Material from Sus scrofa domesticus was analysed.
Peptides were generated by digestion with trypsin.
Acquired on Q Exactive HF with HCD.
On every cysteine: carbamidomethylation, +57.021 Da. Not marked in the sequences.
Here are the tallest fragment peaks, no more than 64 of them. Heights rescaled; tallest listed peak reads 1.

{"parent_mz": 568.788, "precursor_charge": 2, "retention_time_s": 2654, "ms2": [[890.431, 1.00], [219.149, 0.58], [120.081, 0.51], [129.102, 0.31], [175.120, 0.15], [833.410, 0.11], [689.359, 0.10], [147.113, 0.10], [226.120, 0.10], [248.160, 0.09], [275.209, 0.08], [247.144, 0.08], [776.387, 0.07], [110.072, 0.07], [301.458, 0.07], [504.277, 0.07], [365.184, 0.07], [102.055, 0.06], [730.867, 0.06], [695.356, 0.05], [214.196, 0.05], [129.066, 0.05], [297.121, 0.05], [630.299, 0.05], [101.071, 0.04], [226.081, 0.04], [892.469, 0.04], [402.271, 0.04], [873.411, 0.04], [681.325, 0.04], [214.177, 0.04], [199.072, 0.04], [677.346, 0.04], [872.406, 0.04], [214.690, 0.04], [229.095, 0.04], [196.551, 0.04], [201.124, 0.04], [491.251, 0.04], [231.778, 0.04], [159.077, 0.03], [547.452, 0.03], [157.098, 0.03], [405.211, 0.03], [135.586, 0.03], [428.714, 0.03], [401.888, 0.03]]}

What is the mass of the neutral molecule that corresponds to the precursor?
Neutral mass = 2 × (m/z − 1.00728) = 1135.561 Da.

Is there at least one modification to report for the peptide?
No, none to report.

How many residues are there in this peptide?
11 residues.

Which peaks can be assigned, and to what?
y1 +R at 175.12, y3 +TE at 405.21, y4 +V at 504.28, y6 +GQ at 689.36, y7 +S at 776.39, y9 +GG at 890.43, b2 +FV at 247.14, b9 at 833.41, y9-18 at 872.41, y9-17 at 873.41, a2 at 219.15, internal VG-28 at 129.10, internal VG at 157.10, internal VT at 201.12, imm Q at 101.07, imm E at 102.06, imm F at 120.08

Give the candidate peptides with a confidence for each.
* FVGGSGQVTER: near certain

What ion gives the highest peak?
The peak at m/z 890.431 is assigned to y9, which represents the last 9 residues (GGSGQVTER), charge 1+.

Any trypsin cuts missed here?
None.